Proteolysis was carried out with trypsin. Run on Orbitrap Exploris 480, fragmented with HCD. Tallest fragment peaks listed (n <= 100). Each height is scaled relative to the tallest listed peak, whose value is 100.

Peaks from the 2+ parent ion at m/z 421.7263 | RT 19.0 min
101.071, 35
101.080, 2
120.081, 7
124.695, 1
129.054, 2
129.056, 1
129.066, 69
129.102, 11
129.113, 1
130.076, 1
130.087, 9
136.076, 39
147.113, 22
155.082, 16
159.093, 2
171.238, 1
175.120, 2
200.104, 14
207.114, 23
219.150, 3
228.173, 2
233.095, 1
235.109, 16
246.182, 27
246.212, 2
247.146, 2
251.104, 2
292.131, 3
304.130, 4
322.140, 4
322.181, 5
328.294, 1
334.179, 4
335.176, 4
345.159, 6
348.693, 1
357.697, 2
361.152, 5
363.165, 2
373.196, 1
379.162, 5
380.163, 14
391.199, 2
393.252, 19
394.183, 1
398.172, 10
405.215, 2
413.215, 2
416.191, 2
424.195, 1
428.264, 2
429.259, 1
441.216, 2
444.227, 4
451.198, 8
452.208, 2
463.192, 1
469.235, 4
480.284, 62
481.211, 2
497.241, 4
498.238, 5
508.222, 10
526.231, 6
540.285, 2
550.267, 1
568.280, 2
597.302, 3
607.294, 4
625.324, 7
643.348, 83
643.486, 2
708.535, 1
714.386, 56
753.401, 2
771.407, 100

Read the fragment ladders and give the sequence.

The precursor is at m/z 421.7263, its charge is 2+, and its neutral mass is 841.438 Da.

y ladder from the C-terminus, baseline water + proton = 19.018:
y1 147.113: +128.095 = K
y2 246.182: +99.069 = V
y3 393.252: +147.070 = F
y4 480.284: +87.032 = S
y5 643.348: +163.064 = Y
y6 714.386: +71.038 = A
y7 771.407: +57.021 = G
From the last y ion to the intact peptide (MH+): 71.04 = A

b ladder as read from the N-terminus, with a proton (1.007) as the base:
b? 129.066: +128.059 = maybe Q, or A + G; order not shown
b? 200.104: +71.038 = A
b? 363.165: +163.061 = Y

Result: AGAYSFVK, 841.433 Da (calculated).

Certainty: high, 99%
Identified fragments:
mz,ion
771.41,y7
643.35,y5
129.07,b2
480.28,y4
714.39,y6
136.08,immonium Y
101.07,a2
246.18,y2
207.11,internal-AY-CO
147.11,y1
393.25,y3
235.11,internal-AY
200.10,b3
380.16,internal-YSF-H2O
129.10,y1-H2O
398.17,internal-YSF
130.09,y1-NH3
120.08,immonium F
345.16,b4-H2O
322.18,y5++
379.16,internal-GAYS
334.18,internal-SFV
322.14,internal-AYS
497.24,internal-YSFV
304.13,internal-AYS-H2O
219.15,internal-FV-CO
292.13,internal-GAY
228.17,y2-H2O
251.10,internal-YS
247.15,internal-FV
357.70,y6++
753.40,y7-H2O
413.22,prec-NH3++
363.17,b4
348.69,y6-H2O++
233.10,internal-YS-H2O